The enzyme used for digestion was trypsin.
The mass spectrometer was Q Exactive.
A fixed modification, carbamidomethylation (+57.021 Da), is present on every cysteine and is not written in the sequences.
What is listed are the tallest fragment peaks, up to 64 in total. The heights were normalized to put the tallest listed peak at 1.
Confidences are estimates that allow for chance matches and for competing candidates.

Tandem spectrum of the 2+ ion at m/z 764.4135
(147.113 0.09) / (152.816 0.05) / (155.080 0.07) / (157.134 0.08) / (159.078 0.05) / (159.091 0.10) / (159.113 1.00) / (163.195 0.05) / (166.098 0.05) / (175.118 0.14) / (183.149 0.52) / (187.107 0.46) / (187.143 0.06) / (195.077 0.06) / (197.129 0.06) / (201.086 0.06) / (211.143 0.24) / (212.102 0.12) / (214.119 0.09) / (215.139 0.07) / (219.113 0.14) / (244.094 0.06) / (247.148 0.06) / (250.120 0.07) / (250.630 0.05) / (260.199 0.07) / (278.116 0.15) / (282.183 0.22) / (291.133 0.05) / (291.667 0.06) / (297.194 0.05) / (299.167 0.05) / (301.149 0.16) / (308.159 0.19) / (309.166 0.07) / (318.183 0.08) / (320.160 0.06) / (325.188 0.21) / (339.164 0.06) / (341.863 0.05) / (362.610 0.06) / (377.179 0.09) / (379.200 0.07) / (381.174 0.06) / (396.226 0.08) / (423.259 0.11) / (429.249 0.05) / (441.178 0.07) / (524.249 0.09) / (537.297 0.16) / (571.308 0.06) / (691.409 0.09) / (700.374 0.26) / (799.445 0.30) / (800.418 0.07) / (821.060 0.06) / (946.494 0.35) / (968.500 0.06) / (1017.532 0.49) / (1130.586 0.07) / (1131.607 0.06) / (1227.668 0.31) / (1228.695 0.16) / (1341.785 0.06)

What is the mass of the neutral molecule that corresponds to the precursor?
1526.812 Da [(m/z − 1.00728) × 2].

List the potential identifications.
SVNPIAFVYNYLK
Conf.: near certain, 99%
Alternative assignments: n/a

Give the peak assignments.
* 159.113 = a2
* 183.149 = internal PI-28
* 1017.532 = y8
* 187.107 = b2
* 946.494 = y7
* 1227.668 = y10
* 799.445 = y6
* 700.374 = y5
* 211.143 = internal PI
* 325.188 = internal NPI
* 537.297 = y4
* 301.149 = b3
* 219.113 = internal AF
* 212.102 = internal NP
* 423.259 = y3
* 147.113 = y1
* 377.179 = internal VYN
* 214.119 = internal VN
* 524.249 = internal FVYN
* 318.183 = internal AFV
* 441.178 = internal YNY
* 260.199 = y2
* 381.174 = b4-17
* 429.249 = internal PIAF

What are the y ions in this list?
y1, y2, y3, y4, y5, y6, y7, y8 and y10.

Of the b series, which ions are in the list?
b2 and b3.

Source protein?
Protein translocase subunit SecE (secE, P9WGN7), residues 98 to 110.